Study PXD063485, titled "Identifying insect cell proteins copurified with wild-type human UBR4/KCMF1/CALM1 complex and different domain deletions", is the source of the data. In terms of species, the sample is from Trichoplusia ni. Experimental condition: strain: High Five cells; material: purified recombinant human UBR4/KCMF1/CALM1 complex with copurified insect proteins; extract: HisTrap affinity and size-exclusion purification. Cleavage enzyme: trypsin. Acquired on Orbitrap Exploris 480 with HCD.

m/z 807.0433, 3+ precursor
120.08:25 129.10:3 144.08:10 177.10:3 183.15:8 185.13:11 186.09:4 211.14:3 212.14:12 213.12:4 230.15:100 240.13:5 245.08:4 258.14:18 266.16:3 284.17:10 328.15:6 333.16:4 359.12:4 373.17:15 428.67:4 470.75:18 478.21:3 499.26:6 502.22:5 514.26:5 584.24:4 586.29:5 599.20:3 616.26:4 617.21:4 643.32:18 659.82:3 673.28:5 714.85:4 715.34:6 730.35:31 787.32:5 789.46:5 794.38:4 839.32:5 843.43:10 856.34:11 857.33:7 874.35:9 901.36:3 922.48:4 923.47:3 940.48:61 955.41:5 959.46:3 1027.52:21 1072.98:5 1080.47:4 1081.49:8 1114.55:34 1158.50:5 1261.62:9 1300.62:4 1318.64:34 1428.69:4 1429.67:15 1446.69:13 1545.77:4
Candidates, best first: {"(+57.02)-SLDENGNSVQGFSSPLSGSSQHK": "moderate"}
Observed mass: 2418.108 Da
Fragment assignments: y2 284.17 | y4 499.26 | y5 586.29 | y6 643.32 | y7 730.35 | y8 843.43 | y9 940.48 | y9^2 470.75 | y10 1027.52 | y10^2 514.26 | y11 1114.55 | y12 1261.62 | y13 1318.64 | y13^2 659.82 | y14 1446.69 | y15 1545.77 | y19^2 959.46 | y21^2 1081.49 | b2 258.14 | b3 373.17 | b4 502.22 | b5 616.26 | b6 673.28 | b7 787.32 | b8 874.35 | b11 1158.50 | y1-H2O 129.10 | y2-H2O 266.16 | y9-H2O 922.48 | y13-H2O 1300.62 | y14-H2O 1428.69 | y14-NH3 1429.67 | y14-H2O^2 714.85 | y14-NH3^2 715.34 | y21-NH3^2 1072.98 | b2-H2O 240.13 | b8-H2O 856.34 | b8-NH3 857.33 | b9-H2O 955.41 | a2 230.15 | internal PL-CO 183.15 | internal QG 186.09 | internal PL 211.14 | internal DE 245.08 | internal QGF 333.16 | internal DEN 359.12 | Imm-F 120.08